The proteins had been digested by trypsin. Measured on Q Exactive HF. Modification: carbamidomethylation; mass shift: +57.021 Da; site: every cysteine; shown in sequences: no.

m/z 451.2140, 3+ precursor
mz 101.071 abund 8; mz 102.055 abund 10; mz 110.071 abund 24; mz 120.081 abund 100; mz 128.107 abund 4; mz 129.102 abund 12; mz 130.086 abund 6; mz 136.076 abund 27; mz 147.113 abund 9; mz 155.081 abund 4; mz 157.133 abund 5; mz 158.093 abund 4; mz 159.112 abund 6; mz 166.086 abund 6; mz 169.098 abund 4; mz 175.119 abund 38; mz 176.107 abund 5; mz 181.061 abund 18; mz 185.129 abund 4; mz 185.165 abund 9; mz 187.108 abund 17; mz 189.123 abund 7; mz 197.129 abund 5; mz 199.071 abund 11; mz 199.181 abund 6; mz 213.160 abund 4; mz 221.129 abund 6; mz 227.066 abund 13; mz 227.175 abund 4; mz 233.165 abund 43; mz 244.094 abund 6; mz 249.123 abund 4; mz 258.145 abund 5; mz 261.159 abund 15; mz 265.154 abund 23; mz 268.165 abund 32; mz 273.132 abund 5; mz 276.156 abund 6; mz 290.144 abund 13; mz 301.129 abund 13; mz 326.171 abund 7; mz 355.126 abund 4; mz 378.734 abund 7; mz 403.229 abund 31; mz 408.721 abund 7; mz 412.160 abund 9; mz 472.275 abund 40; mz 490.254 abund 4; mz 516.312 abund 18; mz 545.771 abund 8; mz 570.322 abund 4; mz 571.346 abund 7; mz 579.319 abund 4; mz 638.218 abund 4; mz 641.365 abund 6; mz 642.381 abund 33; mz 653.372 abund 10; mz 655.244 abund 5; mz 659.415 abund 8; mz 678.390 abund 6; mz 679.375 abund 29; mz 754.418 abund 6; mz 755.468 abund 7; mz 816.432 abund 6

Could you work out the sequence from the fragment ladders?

The precursor ion at m/z 451.2140 carries charge 3+, so its neutral mass is 1350.620 Da.

y series (read from the C-terminus; start 19.018, water plus a proton):
y1 175.119: +156.101 = R
y2 290.144: +115.025 = D
y3 403.229: +113.085 = L/I
y4 516.312: +113.083 = L/I
y5 679.375: +163.063 = Y
y6 816.432: +137.057 = H
Delta (MH+ - last y): 535.20 = an unassigned stretch

Result: [gap 535.20]HYLLDR, incomplete where a mass is shown. L is written for L/I.

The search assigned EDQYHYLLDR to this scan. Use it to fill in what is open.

Gap 535.20 -> EDQY (535.191)
Peptide mass: 1350.620 Da (calculated).

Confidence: 99%
Annotated peaks: immonium Q at 101.07 | a1 at 102.06 | immonium H at 110.07 | immonium Y at 136.08 | y1-NH3 at 158.09 | y1 at 175.12 | b2-H2O at 227.07 | y2 at 290.14 | b3-H2O at 355.13 | y3 at 403.23 | y6++ at 408.72 | y7++ at 490.25 | y4 at 516.31 | y8-NH3++ at 545.77 | b5-H2O at 655.24 | y5 at 679.38 | y6 at 816.43